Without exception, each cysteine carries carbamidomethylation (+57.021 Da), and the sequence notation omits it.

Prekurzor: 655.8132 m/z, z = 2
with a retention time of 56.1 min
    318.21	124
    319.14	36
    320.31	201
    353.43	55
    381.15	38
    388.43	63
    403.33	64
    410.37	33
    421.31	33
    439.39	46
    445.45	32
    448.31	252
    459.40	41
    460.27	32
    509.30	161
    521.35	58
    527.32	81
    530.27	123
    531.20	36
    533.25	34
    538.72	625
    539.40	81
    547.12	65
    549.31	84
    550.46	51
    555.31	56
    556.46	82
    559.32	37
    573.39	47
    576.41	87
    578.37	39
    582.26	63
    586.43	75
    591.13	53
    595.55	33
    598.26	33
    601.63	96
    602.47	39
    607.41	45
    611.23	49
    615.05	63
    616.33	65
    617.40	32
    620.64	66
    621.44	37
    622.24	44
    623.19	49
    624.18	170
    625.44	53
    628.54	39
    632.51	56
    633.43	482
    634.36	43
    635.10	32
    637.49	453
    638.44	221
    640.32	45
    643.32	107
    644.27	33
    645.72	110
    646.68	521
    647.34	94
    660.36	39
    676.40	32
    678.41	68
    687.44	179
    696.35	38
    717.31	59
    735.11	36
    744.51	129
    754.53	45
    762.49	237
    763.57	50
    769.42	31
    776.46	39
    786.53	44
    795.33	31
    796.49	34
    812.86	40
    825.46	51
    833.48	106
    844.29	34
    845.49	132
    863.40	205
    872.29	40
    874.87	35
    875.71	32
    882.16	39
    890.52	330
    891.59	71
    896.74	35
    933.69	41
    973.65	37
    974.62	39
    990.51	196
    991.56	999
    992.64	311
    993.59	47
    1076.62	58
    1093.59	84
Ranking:
1) FSWGAEGQKPGF (0.99)
Molecular formula: C62H83N15O17 | Theoretical neutral mass: 1309.6091 Da | Intensity explained: 51% | Cleavages seen: 8 of 11 | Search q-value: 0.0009 | Peptide ends: one end was not made by the enzyme
Peaks accounted for:
m/z 320.31: y3+
m/z 403.33: b3-H2O+
m/z 421.31: b3+
m/z 448.31: y4+
m/z 521.35: a5+
m/z 538.72: y10++
m/z 549.31: b5+
m/z 576.41: y5+
m/z 633.43: y6+
m/z 634.36: y6+ 13C
m/z 646.68: precursor-H2O++
m/z 660.36: b6-H2O+
m/z 678.41: b6+
m/z 744.51: y7-H2O+
m/z 762.49: y7+
m/z 763.57: y7+ 13C
m/z 833.48: y8+
m/z 845.49: b8-H2O+
m/z 863.40: b8+
m/z 890.52: y9+
m/z 891.59: y9+ 13C
m/z 991.56: b9+
m/z 992.64: b9+ 13C
m/z 1076.62: y10+

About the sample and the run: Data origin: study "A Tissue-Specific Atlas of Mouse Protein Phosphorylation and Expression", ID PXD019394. organism=Mus musculus. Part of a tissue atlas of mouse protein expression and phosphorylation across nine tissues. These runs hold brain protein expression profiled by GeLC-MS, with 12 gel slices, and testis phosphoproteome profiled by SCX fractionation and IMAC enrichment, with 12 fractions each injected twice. Sample conditions: run type: fraction series; material: brain; extract: whole proteome, in-gel tryptic digest; fraction: 11. The protease used was trypsin. Precursors were fragmented using CID; instrument: LTQ Orbitrap. Fragment tolerance: 0.5 m/z.